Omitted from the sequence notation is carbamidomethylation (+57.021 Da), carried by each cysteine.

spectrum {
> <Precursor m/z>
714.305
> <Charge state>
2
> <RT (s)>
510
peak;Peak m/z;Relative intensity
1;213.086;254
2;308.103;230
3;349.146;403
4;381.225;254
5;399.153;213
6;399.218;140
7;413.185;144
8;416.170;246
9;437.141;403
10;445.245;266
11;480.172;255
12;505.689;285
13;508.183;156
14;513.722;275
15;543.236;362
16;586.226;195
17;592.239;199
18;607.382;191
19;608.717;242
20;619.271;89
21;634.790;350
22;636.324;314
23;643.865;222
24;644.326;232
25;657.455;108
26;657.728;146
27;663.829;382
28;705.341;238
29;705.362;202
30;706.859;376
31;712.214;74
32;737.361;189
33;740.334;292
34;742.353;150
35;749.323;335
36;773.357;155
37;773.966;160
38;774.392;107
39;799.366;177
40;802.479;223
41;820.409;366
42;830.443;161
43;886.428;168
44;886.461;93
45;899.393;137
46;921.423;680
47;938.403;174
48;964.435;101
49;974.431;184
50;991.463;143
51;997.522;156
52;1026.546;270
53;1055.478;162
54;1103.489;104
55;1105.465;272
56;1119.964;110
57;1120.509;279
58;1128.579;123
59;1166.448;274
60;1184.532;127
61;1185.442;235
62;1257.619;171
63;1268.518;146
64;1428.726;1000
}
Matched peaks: 308.10: b2; 381.23: y3; 437.14: b3; 508.18: b4; 773.36: y6; 974.43: y8-NH3; 991.46: y8; 1103.49: y9-NH3; 1120.51: y9; 1166.45: b9-H2O
Peptide call: CFEAFDNYHPK (0.90)
Modifications: only the fixed ones
Chemical formula: C65H86N16O19S
Calculated monoisotopic mass: 1426.5976 Da
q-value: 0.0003
Protein match: Piwi-like protein 2 (Piwil2, Q8CDG1)
Protein's organism: Mus musculus
Measured neutral mass: 1426.595 Da
Order taken from the database: C1-F2, D6-Y8, H9-K11

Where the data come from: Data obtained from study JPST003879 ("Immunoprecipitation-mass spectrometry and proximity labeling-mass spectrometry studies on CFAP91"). Material from Mus musculus was analysed. Conditions of this sample: method: nanoLC-MS/MS, timsTOF Pro. Digestion was done with trypsin.